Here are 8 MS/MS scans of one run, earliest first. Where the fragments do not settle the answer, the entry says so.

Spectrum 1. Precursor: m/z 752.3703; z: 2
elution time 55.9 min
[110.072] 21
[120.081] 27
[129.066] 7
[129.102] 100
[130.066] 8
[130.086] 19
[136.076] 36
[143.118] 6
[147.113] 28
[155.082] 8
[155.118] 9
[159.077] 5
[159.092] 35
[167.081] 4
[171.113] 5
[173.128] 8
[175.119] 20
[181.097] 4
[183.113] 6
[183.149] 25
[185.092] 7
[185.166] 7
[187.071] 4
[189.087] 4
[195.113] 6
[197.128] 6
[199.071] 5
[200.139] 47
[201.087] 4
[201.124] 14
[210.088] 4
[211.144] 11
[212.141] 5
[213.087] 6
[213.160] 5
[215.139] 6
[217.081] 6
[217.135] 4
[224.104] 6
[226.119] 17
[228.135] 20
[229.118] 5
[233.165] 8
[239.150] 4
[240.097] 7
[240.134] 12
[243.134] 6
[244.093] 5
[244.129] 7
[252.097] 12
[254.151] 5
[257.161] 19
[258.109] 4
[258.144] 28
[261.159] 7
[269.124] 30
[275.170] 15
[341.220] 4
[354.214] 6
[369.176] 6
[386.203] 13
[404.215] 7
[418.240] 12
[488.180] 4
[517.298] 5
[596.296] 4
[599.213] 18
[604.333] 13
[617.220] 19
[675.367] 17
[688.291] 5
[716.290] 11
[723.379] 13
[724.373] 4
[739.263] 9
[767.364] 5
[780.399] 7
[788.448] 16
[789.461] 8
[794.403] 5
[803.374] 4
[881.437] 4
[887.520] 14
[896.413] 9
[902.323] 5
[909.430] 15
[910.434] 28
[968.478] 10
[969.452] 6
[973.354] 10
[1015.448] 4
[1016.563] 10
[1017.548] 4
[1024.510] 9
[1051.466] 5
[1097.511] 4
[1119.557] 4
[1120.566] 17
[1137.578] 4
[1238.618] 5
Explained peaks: 147.113 = y1 +K | 275.170 = y2 +Q | 404.215 = y3 +E | 517.298 = y4 +L | 604.333 = y5 +S | 675.367 = y6 +A | 788.448 = y7 +L | 887.520 = y8 +V | 1016.563 = y9 +E | 488.180 = b4 | 617.220 = b5 +E | 716.290 = b6 +V | 129.102 = y1-H2O | 130.086 = y1-NH3 | 257.161 = y2-H2O | 258.144 = y2-NH3 | 386.203 = y3-H2O | 599.213 = b5-H2O
Candidate peptides:
* C[Pyro-carbamidomethyl]TDKEVLASLEQK | 70%
Precursor neutral mass: 1502.726 Da

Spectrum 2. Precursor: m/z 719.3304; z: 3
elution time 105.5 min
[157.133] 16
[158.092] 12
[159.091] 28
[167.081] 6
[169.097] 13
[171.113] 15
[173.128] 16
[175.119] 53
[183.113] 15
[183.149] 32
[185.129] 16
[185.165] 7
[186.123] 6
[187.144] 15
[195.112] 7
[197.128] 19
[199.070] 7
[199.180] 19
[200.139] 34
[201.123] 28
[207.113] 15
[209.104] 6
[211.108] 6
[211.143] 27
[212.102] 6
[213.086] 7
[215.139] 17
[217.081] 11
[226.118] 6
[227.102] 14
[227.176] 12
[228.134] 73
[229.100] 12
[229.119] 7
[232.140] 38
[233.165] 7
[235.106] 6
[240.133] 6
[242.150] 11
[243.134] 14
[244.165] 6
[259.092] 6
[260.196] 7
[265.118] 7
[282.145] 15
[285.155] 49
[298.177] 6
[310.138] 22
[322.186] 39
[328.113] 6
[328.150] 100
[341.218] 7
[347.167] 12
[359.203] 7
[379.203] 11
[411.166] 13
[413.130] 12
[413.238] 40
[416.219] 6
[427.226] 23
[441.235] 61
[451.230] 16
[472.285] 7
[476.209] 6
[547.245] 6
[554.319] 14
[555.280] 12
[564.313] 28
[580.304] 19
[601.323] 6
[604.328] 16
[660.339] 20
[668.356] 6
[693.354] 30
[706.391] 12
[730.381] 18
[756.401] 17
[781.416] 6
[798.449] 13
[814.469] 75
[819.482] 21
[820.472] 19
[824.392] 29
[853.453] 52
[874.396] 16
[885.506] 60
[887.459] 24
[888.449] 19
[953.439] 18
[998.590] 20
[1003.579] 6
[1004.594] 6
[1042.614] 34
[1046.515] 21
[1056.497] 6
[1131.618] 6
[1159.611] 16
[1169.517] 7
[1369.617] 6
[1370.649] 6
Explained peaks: 175.119 = y1 +R | 322.186 = y2 +F | 451.230 = y3 +E | 226.118 = y3^2+ | 564.313 = y4 +L | 693.354 = y5 +E | 824.392 = y6 +M | 953.439 = y7 +E | 1169.517 = y9 +SE | 1369.617 = y11 +SL | 411.166 = b4 | 874.396 = b9 | 158.092 = y1-NH3 | 1056.497 = b11-H2O | 229.100 = a2
Candidate peptides:
* C[Pyro-carbamidomethyl]LGPPAAHSLSEEMELEFR | 70%
Precursor neutral mass: 2154.969 Da

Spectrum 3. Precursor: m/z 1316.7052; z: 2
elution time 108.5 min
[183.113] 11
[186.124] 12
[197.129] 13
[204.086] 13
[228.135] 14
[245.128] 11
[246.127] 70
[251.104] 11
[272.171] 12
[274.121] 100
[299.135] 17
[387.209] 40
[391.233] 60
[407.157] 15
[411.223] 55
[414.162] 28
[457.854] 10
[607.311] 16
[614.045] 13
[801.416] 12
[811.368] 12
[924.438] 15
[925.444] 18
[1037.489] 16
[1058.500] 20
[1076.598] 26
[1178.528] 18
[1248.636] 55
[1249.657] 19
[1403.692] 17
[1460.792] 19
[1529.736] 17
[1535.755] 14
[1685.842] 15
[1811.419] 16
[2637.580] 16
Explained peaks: 391.233 = y3 +PFK | 607.311 = y5 +TD | 1076.598 = y10 | 1248.636 = y12 +GD | 1460.792 = y14 +LV | 274.121 = b2 +C[Carbamidomethyl]I | 387.209 = b3 +I | 1058.500 = b9 | 246.127 = a2 | 186.124 = int(GK) | 245.128 = int(PF)
Candidate peptides:
* C[Carbamidomethyl]IIVEEGKEILVGDVGVTITDPFK with an M+1 precursor | 90%
Modified residues: carbamidomethylation on C1
Calculated monoisotopic mass: 2630.3877 Da
Cleavages seen: 8 of 23
From protein: Destrin (DSTN, P60981)
Location: 46-69
Protein's organism: Homo sapiens
Precursor neutral mass: 2631.396 Da (M+1 peak)
Residues the ladder does not order: C1-I2, V4-E9, L11-V12, G13-D14, V15-I19, T20-D21, P22-K24

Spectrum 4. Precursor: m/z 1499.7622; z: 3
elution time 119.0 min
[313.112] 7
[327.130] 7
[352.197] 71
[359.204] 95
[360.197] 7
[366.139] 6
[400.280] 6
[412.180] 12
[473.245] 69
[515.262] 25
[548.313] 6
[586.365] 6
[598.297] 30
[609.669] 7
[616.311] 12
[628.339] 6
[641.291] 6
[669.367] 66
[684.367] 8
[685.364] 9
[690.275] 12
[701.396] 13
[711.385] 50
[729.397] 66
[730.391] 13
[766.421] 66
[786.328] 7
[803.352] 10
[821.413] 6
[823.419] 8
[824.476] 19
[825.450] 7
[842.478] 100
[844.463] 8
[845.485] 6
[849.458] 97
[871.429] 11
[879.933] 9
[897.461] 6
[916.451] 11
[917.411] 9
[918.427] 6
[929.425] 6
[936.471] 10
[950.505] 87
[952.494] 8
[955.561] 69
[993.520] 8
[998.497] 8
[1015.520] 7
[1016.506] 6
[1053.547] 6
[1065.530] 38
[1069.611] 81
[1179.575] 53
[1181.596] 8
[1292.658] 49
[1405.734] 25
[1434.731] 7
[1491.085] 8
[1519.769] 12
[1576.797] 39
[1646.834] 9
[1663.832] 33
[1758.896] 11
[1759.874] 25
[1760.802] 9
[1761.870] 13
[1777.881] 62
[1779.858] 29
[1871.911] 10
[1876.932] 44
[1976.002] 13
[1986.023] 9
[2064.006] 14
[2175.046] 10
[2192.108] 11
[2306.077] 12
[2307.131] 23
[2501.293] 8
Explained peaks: 879.933 = y15^2+ | 1871.911 = y16 +L | 936.471 = y16^2+ | 1761.870 = y30^2+ | 842.478 = b14^2+ | 1053.547 = b17^2+ +C[Carbamidomethyl]VY | 871.429 = y15-NH3^2+
Candidate peptides:
* QVPFHLHINLELLEC[Carbamidomethyl]VYLVSAM[Oxidation]LLEIPYMAAHESDARR with an M+3 precursor | 50%
Precursor neutral mass: 4496.265 Da (M+3 peak)

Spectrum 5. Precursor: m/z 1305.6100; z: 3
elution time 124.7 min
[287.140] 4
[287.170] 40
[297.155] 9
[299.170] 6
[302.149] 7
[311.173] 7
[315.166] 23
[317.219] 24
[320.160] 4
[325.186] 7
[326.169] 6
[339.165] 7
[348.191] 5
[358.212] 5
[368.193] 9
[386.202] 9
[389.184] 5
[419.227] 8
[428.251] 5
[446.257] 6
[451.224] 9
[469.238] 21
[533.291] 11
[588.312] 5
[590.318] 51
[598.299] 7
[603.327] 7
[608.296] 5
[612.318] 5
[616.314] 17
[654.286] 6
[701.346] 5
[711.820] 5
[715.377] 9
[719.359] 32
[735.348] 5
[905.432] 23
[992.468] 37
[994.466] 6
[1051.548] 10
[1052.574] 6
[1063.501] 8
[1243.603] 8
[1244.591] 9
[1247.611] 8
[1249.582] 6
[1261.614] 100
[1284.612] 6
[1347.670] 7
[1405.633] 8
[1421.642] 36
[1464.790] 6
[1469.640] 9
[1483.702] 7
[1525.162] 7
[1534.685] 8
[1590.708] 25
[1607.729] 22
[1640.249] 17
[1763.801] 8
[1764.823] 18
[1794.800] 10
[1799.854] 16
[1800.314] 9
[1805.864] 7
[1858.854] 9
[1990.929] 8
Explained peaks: 317.219 = y3 +GLK | 446.257 = y4 +E | 533.291 = y5 +S | 590.318 = y6 +G | 719.359 = y7 +E | 905.432 = y8 +W | 992.468 = y9 +S | 1063.501 = y10 +A | 1261.614 = y12 +PT | 1421.642 = y13 +C[Carbamidomethyl] | 1607.729 = y14 +W | 1469.640 = y24^2+ | 1763.801 = y29^2+ | 315.166 = b4 | 386.202 = b5 +A | 428.251 = y4-H2O | 701.346 = y7-H2O | 1243.603 = y12-H2O | 1244.591 = y12-NH3 | 1590.708 = y14-NH3 | 1525.162 = y25-NH3^2+ | 297.155 = b4-H2O | 368.193 = b5-H2O | 469.238 = b6-H2O | 616.314 = b7-H2O | 715.377 = b8-H2O | 287.170 = a4 | 299.170 = int(AGVA) | 302.149 = int(ATF-H2O) | 320.160 = int(ATF) | 348.191 = int(TFV) | 419.227 = int(VATF)
Candidate peptides:
* SAGVATFVIQEEFDRFTGYWWC[Carbamidomethyl]PTASWEGSEGLK with an M+3 precursor | 45%
* SAGVATFVIQ[Deamidated]EEFDRFTGYWWC[Carbamidomethyl]PTASWEGSEGLK with an M+2 precursor | 45%
Either deamidation, or the instrument picked a heavier isotope.
From protein: Dipeptidyl peptidase 9 (DPP9, Q86TI2)
Location: 238-271
Protein's organism: Homo sapiens
Precursor neutral mass: 3913.808 Da (M+3 peak)

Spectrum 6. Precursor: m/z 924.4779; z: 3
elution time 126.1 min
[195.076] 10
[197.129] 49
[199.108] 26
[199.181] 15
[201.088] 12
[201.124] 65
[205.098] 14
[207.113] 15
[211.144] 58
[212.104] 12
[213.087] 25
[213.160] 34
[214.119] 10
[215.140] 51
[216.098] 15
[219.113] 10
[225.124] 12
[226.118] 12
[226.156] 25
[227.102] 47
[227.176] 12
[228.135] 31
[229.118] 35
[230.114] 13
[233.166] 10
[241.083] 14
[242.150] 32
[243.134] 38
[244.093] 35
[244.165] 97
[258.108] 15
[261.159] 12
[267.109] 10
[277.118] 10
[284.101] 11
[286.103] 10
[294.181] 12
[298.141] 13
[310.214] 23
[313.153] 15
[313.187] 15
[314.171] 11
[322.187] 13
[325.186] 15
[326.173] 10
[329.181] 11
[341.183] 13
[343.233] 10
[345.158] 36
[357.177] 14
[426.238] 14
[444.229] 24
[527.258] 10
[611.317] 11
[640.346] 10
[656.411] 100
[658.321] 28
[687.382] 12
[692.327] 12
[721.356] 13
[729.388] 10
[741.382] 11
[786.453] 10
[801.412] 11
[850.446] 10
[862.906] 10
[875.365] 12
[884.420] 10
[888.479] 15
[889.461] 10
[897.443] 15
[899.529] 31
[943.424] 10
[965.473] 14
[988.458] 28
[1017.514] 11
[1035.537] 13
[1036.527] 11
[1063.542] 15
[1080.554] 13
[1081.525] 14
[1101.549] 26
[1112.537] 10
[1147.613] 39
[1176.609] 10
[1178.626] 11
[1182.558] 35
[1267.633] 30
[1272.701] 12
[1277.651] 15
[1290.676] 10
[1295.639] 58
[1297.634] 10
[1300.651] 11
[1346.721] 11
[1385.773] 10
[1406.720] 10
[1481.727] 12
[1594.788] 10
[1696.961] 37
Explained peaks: 244.165 = y2 +PK | 343.233 = y3 +V | 687.382 = y6 +MNV | 786.453 = y7 +V | 899.529 = y8 +L | 243.134 = b2 +EL | 943.424 = b7 | 1182.558 = b10 +PAA | 1295.639 = b11 +L | 1481.727 = b12 +W | 862.906 = b14^2+ +NE | 226.156 = y2-H2O | 729.388 = y12-H2O^2+ | 225.124 = b2-H2O | 215.140 = a2 | 1267.633 = a11 | 313.187 = int(NVV) | 345.158 = int(VMN) | 357.177 = int(LDQ) | 444.229 = int(VMNV)
Candidate peptides:
* ELDQWRDPAALWNEFLVMNVVPK with an M+1 precursor | 90%
* ELDQWRDPAALWN[Deamidated]EFLVMNVVPK | 5%
Either deamidation, or the instrument picked a heavier isotope.
Modified residues: none
Calculated monoisotopic mass: 2769.3949 Da
Cleavages seen: 11 of 22
From protein: Sacsin (SACS, Q9NZJ4)
Location: 481-503
Protein's organism: Homo sapiens
Precursor neutral mass: 2770.412 Da (M+1 peak)
Residues the ladder does not order: E1-L2, D3-D7, P8-A10, N13-E14, M18-V20, P22-K23

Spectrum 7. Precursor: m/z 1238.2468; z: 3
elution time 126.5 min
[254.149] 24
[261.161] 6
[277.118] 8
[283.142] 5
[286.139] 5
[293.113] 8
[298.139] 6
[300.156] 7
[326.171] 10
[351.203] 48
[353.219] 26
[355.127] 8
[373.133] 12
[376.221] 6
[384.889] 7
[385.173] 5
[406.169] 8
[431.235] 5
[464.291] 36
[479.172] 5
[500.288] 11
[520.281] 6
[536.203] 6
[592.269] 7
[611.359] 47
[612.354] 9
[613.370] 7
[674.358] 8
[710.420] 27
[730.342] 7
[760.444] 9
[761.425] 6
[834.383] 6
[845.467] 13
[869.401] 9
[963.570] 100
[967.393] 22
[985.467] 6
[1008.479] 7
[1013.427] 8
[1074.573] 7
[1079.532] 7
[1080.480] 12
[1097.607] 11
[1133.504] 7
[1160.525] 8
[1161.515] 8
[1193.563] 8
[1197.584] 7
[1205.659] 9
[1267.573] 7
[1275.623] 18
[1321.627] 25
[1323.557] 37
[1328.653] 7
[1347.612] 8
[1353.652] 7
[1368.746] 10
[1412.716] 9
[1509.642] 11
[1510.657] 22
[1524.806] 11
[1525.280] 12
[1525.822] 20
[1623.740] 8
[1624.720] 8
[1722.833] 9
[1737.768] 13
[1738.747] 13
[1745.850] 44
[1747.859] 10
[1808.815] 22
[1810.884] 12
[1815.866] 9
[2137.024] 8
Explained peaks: 351.203 = y3 +FGK | 464.291 = y4 +L | 611.359 = y5 +F | 710.420 = y6 +V | 963.570 = y9 +PGV | 1205.659 = y11 +NQ | 1368.746 = y12 +Y | 373.133 = b4 | 1013.427 = b9 | 1323.557 = b11 +FY | 1509.642 = b12 +W | 1737.768 = b14 +LD | 1808.815 = b15 +A | 1624.720 = b27^2+ | 1722.833 = y15-H2O | 355.127 = b4-H2O | 254.149 = int(PGV) | 283.142 = int(QPG) | 300.156 = int(LDA) | 353.219 = int(PGVV) | 406.169 = int(QYN) | 500.288 = int(PGVVF) | 536.203 = int(YEDQ) | 613.370 = int(PGVVFL) | 1510.657 = b12 isotope
Candidate peptides:
* GADEEQVFHFYWLDAYEDQYNQPGVVFLFGK with an M+1 precursor | 90%
Modified residues: none
Calculated monoisotopic mass: 3710.6994 Da
Cleavages seen: 13 of 30
From protein: DNA polymerase alpha catalytic subunit (POLA1, P09884)
Location: 334-364
Protein's organism: Homo sapiens
Precursor neutral mass: 3711.719 Da (M+1 peak)
Residues the ladder does not order: G1-E4, E5-H9, F10-Y11, L13-D14, Y16-Q19, N21-Q22, P23-V25, F29-K31

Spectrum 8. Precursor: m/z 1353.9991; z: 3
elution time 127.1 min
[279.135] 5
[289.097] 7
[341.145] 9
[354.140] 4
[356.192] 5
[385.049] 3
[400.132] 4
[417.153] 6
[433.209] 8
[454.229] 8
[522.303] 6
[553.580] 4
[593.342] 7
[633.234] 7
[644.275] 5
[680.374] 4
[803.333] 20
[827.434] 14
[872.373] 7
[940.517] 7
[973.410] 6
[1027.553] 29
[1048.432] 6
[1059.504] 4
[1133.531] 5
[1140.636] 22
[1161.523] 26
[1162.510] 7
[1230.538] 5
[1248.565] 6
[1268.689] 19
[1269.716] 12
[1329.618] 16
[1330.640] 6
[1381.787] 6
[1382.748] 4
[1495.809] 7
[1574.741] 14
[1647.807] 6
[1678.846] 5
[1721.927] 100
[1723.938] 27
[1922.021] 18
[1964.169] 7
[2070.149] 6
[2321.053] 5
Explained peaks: 522.303 = y4 | 593.342 = y5 +A | 680.374 = y6 +S | 827.434 = y7 +F | 940.517 = y8 +L | 1027.553 = y9 +S | 1140.636 = y10 +L | 1268.689 = y11 +Q | 1381.787 = y12 +I | 1495.809 = y13 +N | 1721.927 = y15 +PE | 1922.021 = y17 +SL | 354.140 = b3 +DHT | 803.333 = b7 | 1048.432 = b10 +STG | 1161.523 = b11 +L | 1248.565 = b12 +S | 1574.741 = b16 | 973.410 = b9-H2O | 1230.538 = b12-H2O | 1329.618 = b13-H2O | 2321.053 = b22-NH3 | 289.097 = int(C[Carbamidomethyl]Q) | 341.145 = int(PEN) | 356.192 = int(NIQ) | 417.153 = int(C[Carbamidomethyl]QQ) | 454.229 = int(LPEN)
Candidate peptides:
* DHTYSQASTGLSVGGIC[Carbamidomethyl]QQFSLPENIQLSLFSASFLR with an M+1 precursor | 55%
* DHTYSQASTGLSVGGIC[Carbamidomethyl]Q[Deamidated]QFSLPENIQLSLFSASFLR | 25%
* DHTYSQASTGLSVGGIC[Carbamidomethyl]QQ[Deamidated]FSLPENIQLSLFSASFLR | 20%
Either deamidation, or the instrument picked a heavier isotope.
From protein: FAD-dependent oxidoreductase domain-containing protein 1 (FOXRED1, Q96CU9)
Location: 100-136
Protein's organism: Homo sapiens
Precursor neutral mass: 4058.975 Da (M+1 peak)

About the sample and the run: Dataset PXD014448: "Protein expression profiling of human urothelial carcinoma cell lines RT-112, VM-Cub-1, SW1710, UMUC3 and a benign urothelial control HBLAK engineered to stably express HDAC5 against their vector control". Species: Homo sapiens. Sample details: strain: UM-UC-3; material: cultured cells; genotype: empty vector control; health: urothelial carcinoma; medium: DMEM GlutaMAX with 10% fetal calf serum. The protease used was trypsin. The fragmentation method was HCD, and the measurements were made on Q Exactive.